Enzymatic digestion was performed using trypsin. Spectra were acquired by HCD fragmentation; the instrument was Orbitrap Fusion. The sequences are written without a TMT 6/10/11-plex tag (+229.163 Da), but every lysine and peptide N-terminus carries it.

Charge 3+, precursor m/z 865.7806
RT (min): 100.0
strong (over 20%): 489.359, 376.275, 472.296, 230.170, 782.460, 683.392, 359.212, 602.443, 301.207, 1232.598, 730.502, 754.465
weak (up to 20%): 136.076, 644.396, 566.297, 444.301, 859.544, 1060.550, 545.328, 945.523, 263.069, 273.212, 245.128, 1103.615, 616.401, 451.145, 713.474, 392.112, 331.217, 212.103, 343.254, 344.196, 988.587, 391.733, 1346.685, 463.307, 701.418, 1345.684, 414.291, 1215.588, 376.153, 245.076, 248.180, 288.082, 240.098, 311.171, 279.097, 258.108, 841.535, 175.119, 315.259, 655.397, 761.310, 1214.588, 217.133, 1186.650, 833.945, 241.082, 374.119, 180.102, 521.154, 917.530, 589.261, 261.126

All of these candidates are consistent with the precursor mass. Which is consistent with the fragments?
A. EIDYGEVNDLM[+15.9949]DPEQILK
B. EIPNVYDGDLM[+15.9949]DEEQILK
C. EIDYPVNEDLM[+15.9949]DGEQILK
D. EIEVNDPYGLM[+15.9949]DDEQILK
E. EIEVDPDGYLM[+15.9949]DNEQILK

Candidate B. Per candidate, the matched b and y ions number 7 for A, 15 for B, 8 for C, 8 for D and 7 for E.

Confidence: 99%
Annotation: 376.275 = y1; 489.359 = y2; 602.443 = y3; 730.502 = y4; 859.544 = y5; 988.587 = y6; 1103.615 = y7; 359.212 = b1; 472.296 = b2; 683.392 = b4; 782.460 = b5; 945.523 = b6; 1060.550 = b7; 1232.598 = b9; 1345.684 = b10; 713.474 = y4-NH3; 841.535 = y5-H2O; 1186.650 = y8-CH4SO; 1214.588 = b9-H2O; 331.217 = a1; 444.301 = a2; 655.397 = a4; 754.465 = a5; 917.530 = a6; 212.103 = internal PN; 240.098 = internal EQ-H2O; 245.076 = internal DE; 258.108 = internal EQ; 261.126 = internal LM[+15.9949]; 263.069 = internal M[+15.9949]D; 279.097 = internal YD; 288.082 = internal DGD; 311.171 = internal PNV; 374.119 = internal DEE; 376.153 = internal DLM[+15.9949]; 392.112 = internal M[+15.9949]DE; 451.145 = internal YDGD; 521.154 = internal M[+15.9949]DEE; 589.261 = internal PNVYD; 136.076 = Y immonium; 230.170 = whole tag; 1215.588 = b9-H2O isotope; 1346.685 = b10 isotope